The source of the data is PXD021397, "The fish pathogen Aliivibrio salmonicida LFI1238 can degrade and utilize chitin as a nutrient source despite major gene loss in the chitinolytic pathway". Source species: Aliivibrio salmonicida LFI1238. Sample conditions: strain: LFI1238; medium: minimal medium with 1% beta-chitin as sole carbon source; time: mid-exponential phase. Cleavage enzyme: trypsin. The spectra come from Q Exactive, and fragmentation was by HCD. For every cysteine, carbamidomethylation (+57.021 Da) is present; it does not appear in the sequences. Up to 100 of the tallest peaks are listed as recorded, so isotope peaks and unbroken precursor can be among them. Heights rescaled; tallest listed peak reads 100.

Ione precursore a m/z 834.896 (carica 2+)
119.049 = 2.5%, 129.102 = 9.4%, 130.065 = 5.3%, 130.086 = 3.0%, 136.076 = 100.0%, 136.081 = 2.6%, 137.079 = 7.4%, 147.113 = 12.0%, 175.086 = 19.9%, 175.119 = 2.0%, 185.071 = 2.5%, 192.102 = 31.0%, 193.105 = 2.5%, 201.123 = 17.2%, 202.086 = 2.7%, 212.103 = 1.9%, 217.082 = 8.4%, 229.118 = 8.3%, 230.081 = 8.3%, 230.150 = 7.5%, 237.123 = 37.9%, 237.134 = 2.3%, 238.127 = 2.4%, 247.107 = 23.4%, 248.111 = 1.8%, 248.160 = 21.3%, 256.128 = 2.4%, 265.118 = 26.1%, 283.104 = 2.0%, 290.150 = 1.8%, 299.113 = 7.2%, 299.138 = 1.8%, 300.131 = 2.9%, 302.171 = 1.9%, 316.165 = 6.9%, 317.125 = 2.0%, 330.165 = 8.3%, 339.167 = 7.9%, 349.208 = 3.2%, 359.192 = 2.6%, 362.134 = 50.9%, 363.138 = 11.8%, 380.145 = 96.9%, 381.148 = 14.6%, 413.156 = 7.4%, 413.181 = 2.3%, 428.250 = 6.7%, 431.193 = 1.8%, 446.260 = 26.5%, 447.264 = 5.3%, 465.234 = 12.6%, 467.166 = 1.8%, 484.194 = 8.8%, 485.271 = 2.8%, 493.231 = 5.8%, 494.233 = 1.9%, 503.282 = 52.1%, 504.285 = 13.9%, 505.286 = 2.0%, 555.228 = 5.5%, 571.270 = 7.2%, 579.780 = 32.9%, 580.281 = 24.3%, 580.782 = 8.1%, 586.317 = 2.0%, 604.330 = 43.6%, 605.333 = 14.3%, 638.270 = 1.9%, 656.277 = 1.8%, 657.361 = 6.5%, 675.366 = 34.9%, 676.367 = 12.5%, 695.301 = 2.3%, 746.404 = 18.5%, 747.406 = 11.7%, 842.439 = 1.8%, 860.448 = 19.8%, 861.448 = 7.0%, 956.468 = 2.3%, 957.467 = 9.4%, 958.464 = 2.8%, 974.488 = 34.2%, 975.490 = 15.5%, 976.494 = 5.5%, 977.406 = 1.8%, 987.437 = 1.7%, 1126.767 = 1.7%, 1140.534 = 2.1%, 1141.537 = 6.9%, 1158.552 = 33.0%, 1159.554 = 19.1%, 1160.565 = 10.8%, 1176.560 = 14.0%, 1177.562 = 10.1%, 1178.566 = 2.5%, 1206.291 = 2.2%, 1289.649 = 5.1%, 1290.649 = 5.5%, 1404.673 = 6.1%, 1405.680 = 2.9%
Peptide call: YTDLW[+15.9949]NNAATGPTTK
Match probability: 90%
Competing matches: none
Modified residues: oxidation on W5; Monoisotopic mass: 1667.7791 Da; Bond coverage: 13 of 14; From protein: Exported protein, putative phage protein (VSAL_I1922, B6EGM7); Stretches of unproven order: Y1-T2
Explained peaks: 136.076 imm(Y), 380.145 b3+, 503.282 y5+, 362.134 b3-H2O+, 604.330 y6+, 237.123 a2+, 675.366 y7+, 974.488 y10+, 1158.552 y11-H2O+, 579.780 y11-H2O++, 446.260 y4+, 265.118 b2+, 580.281 y11-H2O++ iso1, 247.107 b2-H2O+, 248.160 y2+, 860.448 y9+, 1159.554 y11-H2O+ iso1, 746.404 y8+, 201.123 DL-CO internal, 975.490 y10+ iso1, 381.148 b3+ iso1, 605.333 y6+ iso1, 1176.560 y11+, 504.285 y5+ iso1, 465.234 a4+, 676.367 y7+ iso1, 147.113 y1+, 363.138 b3-H2O+ iso1, 747.406 y8+ iso1, 1160.565 y11-H2O+ iso2, 1177.562 y11+ iso1, 129.102 y1-H2O+, 957.467 y10-NH3+, 217.082 TD internal, 229.118 DL internal, 330.165 TDL internal, 580.782 y11-H2O++ iso2, 230.150 y2-H2O+, 137.079 imm(Y) iso1, 861.448 y9+ iso1, 316.165 LW[+15.9949] internal, 428.250 y4-H2O+, 657.361 y7-H2O+, 1404.673 y13+, 493.231 b4+, 1290.649 y12+ iso1, 976.494 y10+ iso2, 447.264 y4+ iso1, 1289.649 y12+, 349.208 y3+, 130.086 y1-NH3+, 1405.680 y13+ iso1, 300.131 NNA internal, 958.464 y10-NH3+ iso1, 485.271 y5-H2O+, 1178.566 y11+ iso2, 238.127 a2+ iso1, 256.128 TGP internal, 695.301 b5+, 317.125 W[+15.9949]N internal, 586.317 y6-H2O+, 505.286 y5+ iso2, 494.233 b4+ iso1, 248.111 b2-H2O+ iso1, 977.406 b8-NH3+, 842.439 y9-H2O+, 431.193 DLW[+15.9949] internal